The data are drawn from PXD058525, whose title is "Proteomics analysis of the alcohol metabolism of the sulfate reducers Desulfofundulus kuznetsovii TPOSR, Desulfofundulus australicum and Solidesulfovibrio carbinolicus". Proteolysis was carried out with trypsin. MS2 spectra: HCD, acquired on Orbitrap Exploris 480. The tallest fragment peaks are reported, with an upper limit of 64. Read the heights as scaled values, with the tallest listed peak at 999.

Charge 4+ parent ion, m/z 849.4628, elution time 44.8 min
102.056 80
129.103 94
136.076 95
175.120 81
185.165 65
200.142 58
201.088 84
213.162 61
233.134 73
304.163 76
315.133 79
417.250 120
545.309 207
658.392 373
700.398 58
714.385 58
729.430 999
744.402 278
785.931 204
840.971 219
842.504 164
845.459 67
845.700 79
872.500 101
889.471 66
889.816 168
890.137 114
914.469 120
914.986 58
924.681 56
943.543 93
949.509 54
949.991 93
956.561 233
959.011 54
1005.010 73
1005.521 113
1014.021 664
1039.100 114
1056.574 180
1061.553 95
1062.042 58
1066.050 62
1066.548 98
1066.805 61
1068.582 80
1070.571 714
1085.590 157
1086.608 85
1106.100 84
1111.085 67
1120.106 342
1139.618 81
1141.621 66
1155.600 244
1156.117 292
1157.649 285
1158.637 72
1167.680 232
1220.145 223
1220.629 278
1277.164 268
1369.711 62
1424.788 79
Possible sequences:
  EFTVEVNEIRRPEIDAQLVAENIALQLER | confident
Mods: none
Calculated mass: 3393.7892 Da
Explained intensity: 61%
Bond coverage: 14 of 28
From protein: Small ribosomal subunit protein uS3 (rpsC, A0A4P6HMI5)
Position in protein: 97-125
Observed mass: 3393.822 Da
Order not shown by the fragments: E1-D15
Peak labels:
102.056 80 a(1)
129.103 94 none
136.076 95 none
175.120 81 y(1)
185.165 65 internal-LV-CO
200.142 58 none
201.088 84 internal-AE
213.162 61 internal-LV
233.134 73 none
304.163 76 y(2)
315.133 79 internal-DAQ
417.250 120 y(3)
545.309 207 y(4)
658.392 373 y(5)
700.398 58 none
714.385 58 none
729.430 999 y(6)
744.402 278 none
785.931 204 none
840.971 219 none
842.504 164 y(7)
845.459 67 none
845.700 79 none
872.500 101 none
889.471 66 b(23)+++
889.816 168 none
890.137 114 none
914.469 120 b(15)++
914.986 58 none
924.681 56 none
943.543 93 none
949.509 54 none
949.991 93 b(16)++
956.561 233 y(8)
959.011 54 none
1005.010 73 b(17)-H2O++
1005.521 113 b(17)-NH3++
1014.021 664 b(17)++
1039.100 114 none
1056.574 180 none
1061.553 95 b(18)-H2O++
1062.042 58 b(18)-NH3++
1066.050 62 none
1066.548 98 none
1066.805 61 none
1068.582 80 y(9)-NH3
1070.571 714 b(18)++
1085.590 157 y(9)
1086.608 85 none
1106.100 84 none
1111.085 67 b(19)-H2O++
1120.106 342 b(19)++
1139.618 81 y(10)-NH3
1141.621 66 none
1155.600 244 b(20)++
1156.117 292 none
1157.649 285 none
1158.637 72 y(20)-H2O++
1167.680 232 none
1220.145 223 b(21)++
1220.629 278 none
1277.164 268 b(22)++
1369.711 62 none
1424.788 79 none